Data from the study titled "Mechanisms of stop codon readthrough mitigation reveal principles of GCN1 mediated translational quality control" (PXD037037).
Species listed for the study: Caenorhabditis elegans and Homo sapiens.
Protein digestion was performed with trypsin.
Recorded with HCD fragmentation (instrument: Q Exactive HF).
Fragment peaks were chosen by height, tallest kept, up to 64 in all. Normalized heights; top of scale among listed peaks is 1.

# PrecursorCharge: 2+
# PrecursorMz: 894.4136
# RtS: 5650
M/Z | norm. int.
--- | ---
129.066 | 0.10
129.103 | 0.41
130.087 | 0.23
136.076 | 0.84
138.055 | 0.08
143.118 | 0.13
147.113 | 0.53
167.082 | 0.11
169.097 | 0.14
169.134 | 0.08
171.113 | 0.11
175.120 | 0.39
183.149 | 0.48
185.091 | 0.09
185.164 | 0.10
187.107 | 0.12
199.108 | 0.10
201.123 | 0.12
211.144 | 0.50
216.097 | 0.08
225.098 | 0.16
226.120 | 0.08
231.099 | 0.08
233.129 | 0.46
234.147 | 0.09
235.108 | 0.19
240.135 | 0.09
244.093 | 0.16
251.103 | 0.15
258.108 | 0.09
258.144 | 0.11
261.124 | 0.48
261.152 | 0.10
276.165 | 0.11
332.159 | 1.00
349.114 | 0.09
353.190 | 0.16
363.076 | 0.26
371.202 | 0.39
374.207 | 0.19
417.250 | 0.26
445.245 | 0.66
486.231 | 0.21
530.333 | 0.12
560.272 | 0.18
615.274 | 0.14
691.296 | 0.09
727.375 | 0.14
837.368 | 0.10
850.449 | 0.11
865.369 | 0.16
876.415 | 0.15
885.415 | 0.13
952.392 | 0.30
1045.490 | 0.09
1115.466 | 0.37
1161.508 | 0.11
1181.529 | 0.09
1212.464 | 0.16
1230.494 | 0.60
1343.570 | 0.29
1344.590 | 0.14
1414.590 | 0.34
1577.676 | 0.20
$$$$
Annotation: 129.103 -> y1-H2O, 130.087 -> y1-NH3, 136.076 -> Imm-Y, 147.113 -> y1, 183.149 -> a2, 211.144 -> b2, 225.098 -> internal-HS, 233.129 -> internal-PY-CO, 234.147 -> y2, 235.108 -> internal-YA, 251.103 -> internal-YS, 261.124 -> internal-PY, 332.159 -> internal-PYA, 353.190 -> y3-H2O, 371.202 -> y3, 374.207 -> b3, 417.250 -> a4, 445.245 -> b4, 486.231 -> y4, 560.272 -> internal-PYAID, 615.274 -> y5, 865.369 -> y7, 885.415 -> parent-H2O++, 952.392 -> y8, 1115.466 -> y9, 1230.494 -> y10, 1343.570 -> y11, 1577.676 -> y13
Best match: LPYAIDYSSYEDHSK
Probability correct: 0.99
Other candidates: none close
Chemical formula: C81H114N18O28; Intensity explained: 68%; Bonds covered: 12 of 14; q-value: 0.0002; Protein: Cell death-related nuclease 6 (crn-6, P34508); Species: Caenorhabditis elegans; Measured neutral mass: 1786.813 Da